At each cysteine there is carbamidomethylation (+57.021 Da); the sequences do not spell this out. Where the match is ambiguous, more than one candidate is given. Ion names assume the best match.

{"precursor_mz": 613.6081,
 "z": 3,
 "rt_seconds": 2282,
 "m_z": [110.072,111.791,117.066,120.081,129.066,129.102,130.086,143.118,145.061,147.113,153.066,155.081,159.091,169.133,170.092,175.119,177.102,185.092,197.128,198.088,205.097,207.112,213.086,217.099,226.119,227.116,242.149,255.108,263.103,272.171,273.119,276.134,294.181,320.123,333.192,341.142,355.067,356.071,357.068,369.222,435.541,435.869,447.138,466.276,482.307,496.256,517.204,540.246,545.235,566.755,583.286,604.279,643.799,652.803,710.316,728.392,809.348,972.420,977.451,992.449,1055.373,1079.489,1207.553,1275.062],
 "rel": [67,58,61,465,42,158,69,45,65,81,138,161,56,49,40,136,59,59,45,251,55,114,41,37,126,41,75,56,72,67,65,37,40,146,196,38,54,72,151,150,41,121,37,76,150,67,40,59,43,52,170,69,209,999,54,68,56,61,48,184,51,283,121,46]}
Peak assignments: y12++ 652.803; immonium F 120.081; y9 1079.489; b3-H2O 198.088; y12-H2O++ 643.799; y2 333.192; y8 992.449; y4 583.286; internal PG 155.081; y1-H2O 129.102; internal GFD 320.123; internal PGA 226.119; y11 1207.553; y1 147.113; internal FD 263.103; y1-NH3 130.086; y11++ 604.279; y3 496.256; immonium H 110.072; b2 145.061; b4 273.119; a2 117.066; y9++ 540.246; internal GF-CO 177.102; internal DP-CO 185.092; b4-H2O 255.108; immonium W 159.091; internal GF 205.097; y13++ 710.316; internal AG 129.066; internal DP 213.086; b6-H2O 517.204; internal AGF 276.134
Sequence: GSAGFDPGASGSQHSYWK
Confidence in the match: 99%
Modifications: none
Monoisotopic mass: 1837.8020 Da
Cleavages seen: 11 of 17
Source protein: DnaJ homolog subfamily A member 3, mitochondrial (DNAJA3, Q96EY1)
Protein positions: 158-175
Species: Homo sapiens
Measured neutral mass: 1837.802 Da

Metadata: The analysed material came from Homo sapiens. Fragmentation = HCD.